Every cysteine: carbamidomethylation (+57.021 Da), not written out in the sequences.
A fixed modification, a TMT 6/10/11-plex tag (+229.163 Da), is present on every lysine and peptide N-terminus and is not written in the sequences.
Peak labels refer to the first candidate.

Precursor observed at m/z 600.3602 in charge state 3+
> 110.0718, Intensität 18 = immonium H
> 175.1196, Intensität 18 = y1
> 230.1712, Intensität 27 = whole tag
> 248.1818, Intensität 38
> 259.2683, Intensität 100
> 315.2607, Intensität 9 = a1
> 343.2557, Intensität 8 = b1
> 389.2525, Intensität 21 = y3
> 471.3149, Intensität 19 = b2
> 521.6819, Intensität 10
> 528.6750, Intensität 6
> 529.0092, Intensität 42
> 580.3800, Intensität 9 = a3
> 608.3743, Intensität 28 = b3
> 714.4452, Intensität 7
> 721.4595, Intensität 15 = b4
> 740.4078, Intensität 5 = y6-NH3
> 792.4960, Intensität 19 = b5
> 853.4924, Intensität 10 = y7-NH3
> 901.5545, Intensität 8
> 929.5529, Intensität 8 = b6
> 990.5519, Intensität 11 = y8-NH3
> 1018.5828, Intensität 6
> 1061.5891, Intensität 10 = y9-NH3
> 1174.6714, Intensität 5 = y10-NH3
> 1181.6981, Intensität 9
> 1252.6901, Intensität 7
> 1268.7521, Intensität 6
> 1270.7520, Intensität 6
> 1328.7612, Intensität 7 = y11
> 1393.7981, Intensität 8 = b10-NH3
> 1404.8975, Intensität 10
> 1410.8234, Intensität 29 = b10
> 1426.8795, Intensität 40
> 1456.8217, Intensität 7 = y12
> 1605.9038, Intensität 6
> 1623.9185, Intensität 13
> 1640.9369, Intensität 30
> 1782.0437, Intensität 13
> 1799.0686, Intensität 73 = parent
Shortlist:
1. LQHLAHLRPDLTR [0.99]
Theoretical neutral mass: 1798.0529 Da
Explained intensity: 51%
Precursor neutral mass: 1798.059 Da
Order not fixed by the main ion series: L7-D10, L11-T12

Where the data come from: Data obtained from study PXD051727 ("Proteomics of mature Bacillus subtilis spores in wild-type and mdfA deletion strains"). The sample was sourced from Bacillus subtilis PY79. Recorded for this sample: strain: PY79; material: mature spores; extract: high pH reversed-phase peptide fraction; fraction: 8. The protease here was trypsin. The measurements were made on Orbitrap Fusion.